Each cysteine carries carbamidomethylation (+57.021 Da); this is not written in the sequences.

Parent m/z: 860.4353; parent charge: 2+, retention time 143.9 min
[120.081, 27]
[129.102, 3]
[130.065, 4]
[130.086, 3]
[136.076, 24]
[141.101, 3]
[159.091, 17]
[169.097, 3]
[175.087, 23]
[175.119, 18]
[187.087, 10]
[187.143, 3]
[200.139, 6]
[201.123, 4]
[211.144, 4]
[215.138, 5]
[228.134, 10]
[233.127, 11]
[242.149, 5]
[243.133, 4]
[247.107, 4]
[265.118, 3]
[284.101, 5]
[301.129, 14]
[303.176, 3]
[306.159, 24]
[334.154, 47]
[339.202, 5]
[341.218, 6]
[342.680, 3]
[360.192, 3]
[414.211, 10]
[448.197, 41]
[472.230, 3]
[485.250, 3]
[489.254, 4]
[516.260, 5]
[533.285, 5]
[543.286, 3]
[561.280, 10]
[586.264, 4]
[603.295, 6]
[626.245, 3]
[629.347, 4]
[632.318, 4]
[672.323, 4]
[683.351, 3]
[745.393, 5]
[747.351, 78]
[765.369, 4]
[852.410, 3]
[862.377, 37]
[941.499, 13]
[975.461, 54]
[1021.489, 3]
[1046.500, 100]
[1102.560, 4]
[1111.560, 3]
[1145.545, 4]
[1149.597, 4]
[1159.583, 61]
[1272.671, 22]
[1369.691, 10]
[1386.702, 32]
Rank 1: FWNLLALDGSNWQR
Confidence: 0.99
PTMs: none; Monoisotopic mass: 1718.8529 Da; Mass error: +1.8 ppm; Matched intensity: 77%; Bond coverage: 11 of 13; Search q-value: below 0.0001; Source protein: FBXL2_20 (MEDL_15824, A0A8S3R368); Location: 59-72; Protein's organism: Mytilus edulis
Peak annotations: 1046.500 = y9, 747.351 = y6, 1159.583 = y10, 975.461 = y8, 334.154 = b2, 448.197 = b3, 862.377 = y7, 1386.702 = y12, 120.081 = F immonium, 306.159 = a2, 1272.671 = y11, 175.119 = y1, 159.091 = W immonium, 301.129 = int. WN, 414.211 = int. WNL, 561.280 = b4, 228.134 = int. NL, 1369.691 = y12-17, 200.139 = int. NL-28, 341.218 = int. NLL, 603.295 = y4, 745.393 = b6, 533.285 = a4, 672.323 = y5-18, 489.254 = y3, 472.230 = y3-17, 303.176 = y2

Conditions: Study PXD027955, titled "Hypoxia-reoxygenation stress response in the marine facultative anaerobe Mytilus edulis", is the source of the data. Organism(s): Mytilus edulis. Experimental condition: material: digestive gland mitochondria; extract: phosphoprotein enrichment; treatment: normoxic control. The sample was digested using trypsin. Data acquired on Q Exactive.